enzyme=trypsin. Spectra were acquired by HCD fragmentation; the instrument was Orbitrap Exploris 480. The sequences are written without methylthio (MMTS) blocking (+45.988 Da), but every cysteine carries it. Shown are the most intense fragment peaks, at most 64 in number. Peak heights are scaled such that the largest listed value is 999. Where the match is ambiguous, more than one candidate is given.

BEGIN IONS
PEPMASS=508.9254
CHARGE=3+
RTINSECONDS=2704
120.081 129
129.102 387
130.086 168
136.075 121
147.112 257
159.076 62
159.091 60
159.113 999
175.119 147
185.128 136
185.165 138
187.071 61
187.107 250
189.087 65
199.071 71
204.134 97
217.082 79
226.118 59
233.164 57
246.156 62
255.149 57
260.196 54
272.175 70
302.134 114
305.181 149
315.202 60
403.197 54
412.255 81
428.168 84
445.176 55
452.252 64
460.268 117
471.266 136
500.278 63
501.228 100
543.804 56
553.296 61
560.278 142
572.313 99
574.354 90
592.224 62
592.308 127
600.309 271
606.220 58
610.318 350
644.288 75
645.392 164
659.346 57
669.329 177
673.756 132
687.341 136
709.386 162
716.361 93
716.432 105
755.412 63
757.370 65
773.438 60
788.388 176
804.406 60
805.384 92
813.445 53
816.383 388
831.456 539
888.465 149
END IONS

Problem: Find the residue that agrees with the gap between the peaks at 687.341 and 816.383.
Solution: The gap is 129.042, which matches glutamate (E), residue mass 129.043.

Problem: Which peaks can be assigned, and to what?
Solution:
| m/z | ion |
|---|---|
| 147.11 | y1+ |
| 204.13 | y2+ |
| 305.18 | y3+ |
| 452.25 | y4+ |
| 553.30 | y5+ |
| 610.32 | y6+ |
| 709.39 | y7+ |
| 471.27 | b5+ |
| 600.31 | b6+ |
| 687.34 | b7+ |
| 816.38 | b8+ |
| 129.10 | y1-H2O+ |
| 130.09 | y1-NH3+ |
| 187.11 | y2-NH3+ |
| 592.31 | y6-H2O+ |
| 669.33 | b7-H2O+ |
| 572.31 | a6+ |
| 659.35 | a7+ |
| 788.39 | a8+ |
| 120.08 | immonium F |

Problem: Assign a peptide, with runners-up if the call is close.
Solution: RLSGGESEVGTFTGK [99%]
Probable co-eluting peptide: KDEGVDLLK (2+, m/z 508.78): y2+ 260.20, b6+ 644.29, b7+ 757.37, y7+ 773.44, y8+ 888.47